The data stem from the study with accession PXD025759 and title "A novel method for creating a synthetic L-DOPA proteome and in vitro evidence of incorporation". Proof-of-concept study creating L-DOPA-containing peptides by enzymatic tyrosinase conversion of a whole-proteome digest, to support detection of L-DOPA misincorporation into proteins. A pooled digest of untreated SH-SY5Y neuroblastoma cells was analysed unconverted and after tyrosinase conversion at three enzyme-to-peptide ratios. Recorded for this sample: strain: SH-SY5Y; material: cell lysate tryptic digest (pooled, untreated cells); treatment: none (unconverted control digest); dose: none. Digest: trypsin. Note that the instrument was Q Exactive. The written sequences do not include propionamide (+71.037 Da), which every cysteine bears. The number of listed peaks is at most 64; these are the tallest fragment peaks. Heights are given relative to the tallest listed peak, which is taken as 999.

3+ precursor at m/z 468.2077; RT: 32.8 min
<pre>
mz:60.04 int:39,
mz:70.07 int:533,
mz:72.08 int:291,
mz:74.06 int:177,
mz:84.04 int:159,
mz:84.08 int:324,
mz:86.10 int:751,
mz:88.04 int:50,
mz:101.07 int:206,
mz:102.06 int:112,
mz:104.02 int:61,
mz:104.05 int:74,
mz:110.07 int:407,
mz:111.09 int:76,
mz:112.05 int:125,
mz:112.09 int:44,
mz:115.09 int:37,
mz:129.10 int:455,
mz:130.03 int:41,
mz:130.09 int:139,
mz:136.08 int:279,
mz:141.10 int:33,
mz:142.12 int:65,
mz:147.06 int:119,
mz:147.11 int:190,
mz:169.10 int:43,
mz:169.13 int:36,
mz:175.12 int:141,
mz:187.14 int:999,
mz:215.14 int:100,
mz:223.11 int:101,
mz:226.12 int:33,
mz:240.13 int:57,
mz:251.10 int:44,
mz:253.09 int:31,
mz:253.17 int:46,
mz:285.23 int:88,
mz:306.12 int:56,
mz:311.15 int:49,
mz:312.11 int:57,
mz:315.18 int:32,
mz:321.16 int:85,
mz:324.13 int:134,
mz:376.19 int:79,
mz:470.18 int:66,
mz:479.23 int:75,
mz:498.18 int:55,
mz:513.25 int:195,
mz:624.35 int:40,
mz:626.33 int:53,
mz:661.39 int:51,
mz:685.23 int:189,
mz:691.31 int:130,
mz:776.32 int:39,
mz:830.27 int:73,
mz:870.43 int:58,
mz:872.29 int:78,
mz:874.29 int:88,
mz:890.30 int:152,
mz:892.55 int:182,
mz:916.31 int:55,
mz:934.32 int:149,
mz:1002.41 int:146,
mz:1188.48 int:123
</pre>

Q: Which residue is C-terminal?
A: The residue is lysine (K).

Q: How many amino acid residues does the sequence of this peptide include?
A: 12 residues long.

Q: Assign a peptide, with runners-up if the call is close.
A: TIADHCPDSACK, high

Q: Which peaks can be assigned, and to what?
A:
- y1, 147.11
- y1²⁺, 74.06
- y2, 321.16
- y4, 479.23
- y6, 691.31
- y8, 1002.41
- y10, 1188.48
- b2, 215.14
- y1-H2O, 129.10
- y1-NH3, 130.09
- a2, 187.14
- int(DH), 253.09
- int(HC), 312.11
- int(ADH), 324.13
- int(ADHC), 498.18
- imm S, 60.04
- imm P, 70.07
- imm K-NH3, 84.08
- imm L/I, 86.10
- imm D, 88.04
- imm H, 110.07

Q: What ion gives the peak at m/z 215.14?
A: Ion: b2. m/z: 215.14. Corresponds to the first 2 residues (TI), charge 1+.